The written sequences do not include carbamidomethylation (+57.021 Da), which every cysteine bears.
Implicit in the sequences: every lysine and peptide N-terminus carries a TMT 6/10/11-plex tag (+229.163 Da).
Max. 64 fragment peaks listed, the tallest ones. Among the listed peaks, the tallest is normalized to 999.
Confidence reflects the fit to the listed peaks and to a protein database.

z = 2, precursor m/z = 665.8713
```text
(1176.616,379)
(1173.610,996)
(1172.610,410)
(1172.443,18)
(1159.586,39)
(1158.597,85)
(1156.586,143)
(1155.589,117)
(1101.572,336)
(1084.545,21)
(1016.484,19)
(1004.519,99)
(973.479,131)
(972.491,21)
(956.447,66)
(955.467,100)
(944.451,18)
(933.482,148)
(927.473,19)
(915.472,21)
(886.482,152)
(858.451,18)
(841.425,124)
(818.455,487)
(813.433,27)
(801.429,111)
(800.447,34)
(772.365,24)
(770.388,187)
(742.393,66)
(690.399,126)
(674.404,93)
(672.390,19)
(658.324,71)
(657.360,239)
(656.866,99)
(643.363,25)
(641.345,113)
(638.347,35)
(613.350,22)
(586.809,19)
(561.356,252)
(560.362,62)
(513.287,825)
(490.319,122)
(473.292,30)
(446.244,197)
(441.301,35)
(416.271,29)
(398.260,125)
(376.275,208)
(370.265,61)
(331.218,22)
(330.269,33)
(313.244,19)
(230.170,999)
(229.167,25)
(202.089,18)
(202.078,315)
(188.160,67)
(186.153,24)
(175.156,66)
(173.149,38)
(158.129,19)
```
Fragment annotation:
m/z 376.275: y1
m/z 490.319: y2
m/z 561.356: y3
m/z 690.399: y4
m/z 818.455: y5
m/z 933.482: y6
m/z 1004.519: y7
m/z 398.260: b2
m/z 513.287: b3
m/z 641.345: b4
m/z 770.388: b5
m/z 841.425: b6
m/z 955.467: b7
m/z 473.292: y2-NH3
m/z 672.390: y4-H2O
m/z 800.447: y5-H2O
m/z 801.429: y5-NH3
m/z 915.472: y6-H2O
m/z 370.265: a2
m/z 613.350: a4
m/z 742.393: a5
m/z 813.433: a6
m/z 927.473: a7
m/z 656.866: p-H2O²⁺
m/z 657.360: p-NH3²⁺
m/z 230.170: cleaved tag
Candidate: PADQEANK (prob. 0.99)
Chemical formula: C51[13C]8H97N13[15N]2O19 | Monoisotopic mass: 1329.7294 Da | Precursor mass error: -1.0 ppm | Cleavages seen: 7 of 7 | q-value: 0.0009 | Order not fixed by the main ion series: none

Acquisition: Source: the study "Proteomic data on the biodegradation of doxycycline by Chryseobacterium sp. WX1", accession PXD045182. Organism of origin: Chryseobacterium sp. P567. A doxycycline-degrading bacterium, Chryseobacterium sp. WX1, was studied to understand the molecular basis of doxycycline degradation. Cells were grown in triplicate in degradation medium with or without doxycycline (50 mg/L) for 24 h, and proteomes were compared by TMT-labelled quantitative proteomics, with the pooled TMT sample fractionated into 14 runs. The digest was prepared with trypsin. MS2 spectra: HCD, acquired on Orbitrap Exploris 480.